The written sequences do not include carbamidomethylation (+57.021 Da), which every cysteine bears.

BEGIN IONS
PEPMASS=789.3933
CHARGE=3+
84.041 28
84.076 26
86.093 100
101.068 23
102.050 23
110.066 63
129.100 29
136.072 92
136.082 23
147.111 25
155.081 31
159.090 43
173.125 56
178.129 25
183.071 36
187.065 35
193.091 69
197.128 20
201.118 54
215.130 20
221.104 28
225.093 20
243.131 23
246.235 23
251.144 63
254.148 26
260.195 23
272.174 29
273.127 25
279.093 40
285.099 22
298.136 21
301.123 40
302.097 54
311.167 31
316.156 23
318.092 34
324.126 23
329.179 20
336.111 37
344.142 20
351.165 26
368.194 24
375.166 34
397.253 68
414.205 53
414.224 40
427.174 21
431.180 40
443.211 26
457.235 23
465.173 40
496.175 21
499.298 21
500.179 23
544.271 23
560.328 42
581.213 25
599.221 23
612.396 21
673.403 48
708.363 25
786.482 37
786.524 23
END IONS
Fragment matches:
y1 +K: 147.111
y2 +L: 260.195
y3 +H: 397.253
y4 +Y: 560.328
y5 +I: 673.403
y6 +L: 786.482
y1-18: 129.100
y8-17(2+): 499.298
imm(L/I): 86.093
Shortlist:
- EAGYDGELSDLSDDILIYHLK (0.90)
Molecular formula: C105H160N24O38 | Calculated monoisotopic mass: 2365.1325 Da | Share of listed intensity explained: 18% | Cleavages seen: 6 of 20 | Precursor neutral mass: 2365.158 Da | Residues the ladder does not order: E1-I15

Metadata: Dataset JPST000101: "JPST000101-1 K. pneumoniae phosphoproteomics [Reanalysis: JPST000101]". This one is from Klebsiella pneumoniae. Experimental condition: extract: phosphopeptide enrichment. The sample was digested using trypsin. MS instrument: TripleTOF 5600.